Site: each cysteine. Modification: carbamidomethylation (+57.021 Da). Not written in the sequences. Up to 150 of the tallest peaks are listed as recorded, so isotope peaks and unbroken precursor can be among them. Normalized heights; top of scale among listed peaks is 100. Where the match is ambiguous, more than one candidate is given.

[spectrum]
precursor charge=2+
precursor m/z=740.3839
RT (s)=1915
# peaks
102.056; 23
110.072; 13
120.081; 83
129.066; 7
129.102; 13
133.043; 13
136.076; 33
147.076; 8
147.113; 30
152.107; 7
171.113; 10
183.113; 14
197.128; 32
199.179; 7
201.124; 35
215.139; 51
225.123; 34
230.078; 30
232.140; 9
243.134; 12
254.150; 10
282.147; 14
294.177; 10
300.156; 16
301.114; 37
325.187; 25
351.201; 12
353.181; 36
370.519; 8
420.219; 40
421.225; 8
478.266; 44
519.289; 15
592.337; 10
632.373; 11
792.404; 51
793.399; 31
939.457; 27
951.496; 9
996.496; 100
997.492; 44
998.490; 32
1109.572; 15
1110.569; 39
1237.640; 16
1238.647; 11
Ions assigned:
a1	102.056
F immonium	120.081
internal-GA	129.066
C(cam) immonium	133.043
internal-LG	171.113
internal-VT-H2O	183.113
internal-VT	201.124
a2	215.139
b2-H2O	225.123
y2	232.140
b2	243.134
b3-H2O	282.147
b3	300.156
b4-H2O	353.181
y4	420.219
y4 isotope	421.225
y5	519.289
y6	632.373
y7	792.404
y9	996.496
y9 isotope	997.492
y9 2nd isotope	998.490
y10	1109.572
y12	1237.640
y12 isotope	1238.647
Shortlist:
#1 ELGALGFCLVTSGR: 0.99
Modified residues: only the fixed ones; Precursor mass error: -1.3 ppm; Bonds covered: 9 of 13; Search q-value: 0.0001; Protein match: Biotin synthase (bioB, Q9ZJK8); Taxon: Helicobacter pylori; Neutral mass: 1478.753 Da

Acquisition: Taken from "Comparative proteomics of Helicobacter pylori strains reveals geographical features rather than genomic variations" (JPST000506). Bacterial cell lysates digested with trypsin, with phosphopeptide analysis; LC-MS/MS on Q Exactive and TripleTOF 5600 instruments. Conditions of this sample: organism: Helicobacter pylori. Digested with trypsin.